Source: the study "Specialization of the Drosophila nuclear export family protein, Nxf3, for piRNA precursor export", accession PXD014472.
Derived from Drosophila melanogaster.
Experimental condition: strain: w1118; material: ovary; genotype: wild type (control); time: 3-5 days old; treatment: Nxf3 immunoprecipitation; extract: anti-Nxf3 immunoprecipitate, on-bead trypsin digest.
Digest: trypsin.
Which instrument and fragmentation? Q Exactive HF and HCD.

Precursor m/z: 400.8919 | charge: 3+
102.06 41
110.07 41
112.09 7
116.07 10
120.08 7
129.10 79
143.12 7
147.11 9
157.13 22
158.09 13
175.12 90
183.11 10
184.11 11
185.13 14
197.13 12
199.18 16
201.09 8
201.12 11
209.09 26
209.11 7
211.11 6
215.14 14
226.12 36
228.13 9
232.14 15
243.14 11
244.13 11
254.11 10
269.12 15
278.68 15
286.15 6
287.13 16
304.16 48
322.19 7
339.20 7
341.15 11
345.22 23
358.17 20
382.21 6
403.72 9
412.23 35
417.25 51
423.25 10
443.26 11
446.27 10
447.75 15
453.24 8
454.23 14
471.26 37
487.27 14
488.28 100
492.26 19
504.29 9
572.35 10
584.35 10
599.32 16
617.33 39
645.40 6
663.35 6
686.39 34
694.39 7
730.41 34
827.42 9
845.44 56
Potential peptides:
#1 LNKDIEALER: 99%
PTMs: none; Chemical formula: C51H89N15O18; Calculated mass: 1199.6510 Da; Explained intensity: 57%; Neutral mass: 1199.654 Da; Residues the ladder does not order: L1-N2
Peak labels:
ion	m/z
y1 +R	175.12
y2 +E	304.16
y3 +L	417.25
y4 +A	488.28
y5 +E	617.33
y6 +I	730.41
y7 +D	845.44
y8(2+) +K	487.27
b2 +LN	228.13
b4 +KD	471.26
b5 +I	584.35
y1-NH3	158.09
y2-H2O	286.15
y2-NH3	287.13
y5-H2O	599.32
y7-H2O	827.42
b2-NH3	211.11
b3-NH3	339.20
b4-H2O	453.24
b4-NH3	454.23
a4	443.26
internal-AL-CO	157.13
internal-AL	185.13
internal-EA	201.09
internal-IE-CO	215.14
internal-IE	243.14
internal-KD	244.13
internal-NKD	358.17
immonium E	102.06
immonium R-NH3	112.09